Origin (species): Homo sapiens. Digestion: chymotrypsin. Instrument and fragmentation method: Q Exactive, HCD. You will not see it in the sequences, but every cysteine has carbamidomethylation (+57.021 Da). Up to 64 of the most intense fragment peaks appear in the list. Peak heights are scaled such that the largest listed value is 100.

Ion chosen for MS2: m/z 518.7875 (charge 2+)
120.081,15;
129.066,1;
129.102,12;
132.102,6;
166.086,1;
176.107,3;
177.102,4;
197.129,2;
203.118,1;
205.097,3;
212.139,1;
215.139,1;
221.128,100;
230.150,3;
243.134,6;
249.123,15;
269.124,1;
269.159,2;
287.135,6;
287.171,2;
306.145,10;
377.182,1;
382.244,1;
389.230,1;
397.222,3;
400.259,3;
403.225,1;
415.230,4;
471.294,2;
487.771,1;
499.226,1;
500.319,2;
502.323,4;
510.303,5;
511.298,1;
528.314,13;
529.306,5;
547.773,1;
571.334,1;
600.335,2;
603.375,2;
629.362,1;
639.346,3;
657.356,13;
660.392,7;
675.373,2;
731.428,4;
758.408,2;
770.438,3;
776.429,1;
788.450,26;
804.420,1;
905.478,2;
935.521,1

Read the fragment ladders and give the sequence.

For the precursor at m/z 518.7875 in charge state 2+, the neutral mass is 1035.560 Da.

y-ion series, C-terminus onward, starting at 19.018 (water plus a proton):
y1 132.102: +113.084 = L/I
y? 502.323: +370.221 = a gap, not read here
y? 603.375: +101.052 = T
y? 660.392: +57.017 = G
y? 731.428: +71.036 = A
y? 788.450: +57.022 = G
y? 935.521: +147.071 = F
Gap from the last y ion to MH+: 101.05 = T

b series, N-terminal residue first, counted from a proton (1.007):
b2 249.123: +248.116 = maybe F + T; order not shown
b3 306.145: +57.022 = G
b4 377.182: +71.037 = A
b? 776.429: +399.247 = a gap, not read here
b? 905.478: +129.049 = E
Last b ion to whole peptide (MH+, less water): 113.08 = L/I

Given the precursor mass, the b ion at 776.429 and the y ion at 502.323 break bonds that are 241.18 apart: maybe K + L/I; order not shown

From these steps alone: TFGAGT[gap 241.18]EL. L is written for L/I.

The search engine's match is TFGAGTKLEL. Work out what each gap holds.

KL weighs 241.179, for the gap of 241.18.
Calculated mass 1035.560 Da; observed 1035.560 Da.

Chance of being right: 0.99
Ions assigned:
- imm(F), 120.081
- int(GA), 129.066
- y1, 132.102
- int(FG-CO), 177.102
- int(FG), 205.097
- int(TK-H2O), 212.139
- a2, 221.128
- int(TK), 230.150
- y2-H2O, 243.134
- b2, 249.123
- int(GTK-H2O), 269.159
- int(GAGT), 287.135
- int(GTK), 287.171
- b3, 306.145
- b4, 377.182
- y4, 502.323
- y5, 603.375
- y6, 660.392
- y7, 731.428
- y8-H2O, 770.438
- b8, 776.429
- y8, 788.450
- b9, 905.478
- y9, 935.521